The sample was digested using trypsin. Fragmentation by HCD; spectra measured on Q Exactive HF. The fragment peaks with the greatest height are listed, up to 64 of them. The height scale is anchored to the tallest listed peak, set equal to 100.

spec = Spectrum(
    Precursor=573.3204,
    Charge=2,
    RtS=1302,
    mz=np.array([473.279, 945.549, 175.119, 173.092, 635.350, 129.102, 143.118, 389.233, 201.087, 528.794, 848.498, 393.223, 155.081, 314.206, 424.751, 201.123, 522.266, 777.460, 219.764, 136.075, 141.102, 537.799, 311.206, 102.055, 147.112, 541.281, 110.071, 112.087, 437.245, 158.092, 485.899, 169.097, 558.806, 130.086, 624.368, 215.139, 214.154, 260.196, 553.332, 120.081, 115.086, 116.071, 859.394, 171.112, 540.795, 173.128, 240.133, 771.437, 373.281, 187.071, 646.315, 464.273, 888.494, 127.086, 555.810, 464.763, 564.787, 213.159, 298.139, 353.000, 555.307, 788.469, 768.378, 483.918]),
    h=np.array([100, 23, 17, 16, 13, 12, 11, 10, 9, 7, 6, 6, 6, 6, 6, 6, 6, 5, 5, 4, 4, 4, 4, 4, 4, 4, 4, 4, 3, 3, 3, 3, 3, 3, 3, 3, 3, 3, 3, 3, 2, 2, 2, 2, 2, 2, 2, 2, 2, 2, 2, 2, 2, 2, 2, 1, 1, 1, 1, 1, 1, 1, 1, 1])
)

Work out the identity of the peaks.
y(1) +R = 175.12, y(3) +AF = 393.22, y(4) +E = 522.27, y(5) +I = 635.35, y(6) +K[Methyl] = 777.46, y(6)++ = 389.23, y(7) +A = 848.50, y(7)++ = 424.75, y(8) +P = 945.55, y(8)++ = 473.28, y(9)++ +E = 537.80, b(2) +AE = 201.09, b(3) +P = 298.14, b(6) +AK[Methyl]I = 624.37, y(1)-NH3 = 158.09, y(8)-H2O++ = 464.27, y(8)-NH3++ = 464.76, y(9)-H2O++ = 528.79, a(2) = 173.09, int. PA-CO = 141.10, int. PA = 169.10, int. AK[Methyl] = 214.15, int. PAK[Methyl] = 311.21, int. PAK[Methyl]IE = 553.33, imm. E = 102.06, imm. R-NH3 = 112.09, imm. F = 120.08

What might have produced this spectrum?
AEPAK[Methyl]IEAFR (90%)

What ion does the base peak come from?
m/z 473.279: y(8)++, the last 8 residues (PAKIEAFR), charge 2+.

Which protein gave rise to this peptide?
Phosphoglycerate kinase 1 (PGK1, P00558), residues 142 to 151.

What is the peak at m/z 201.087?
The peak at m/z 201.087 belongs to b(2), i.e. the first 2 residues (AE), charge 1+.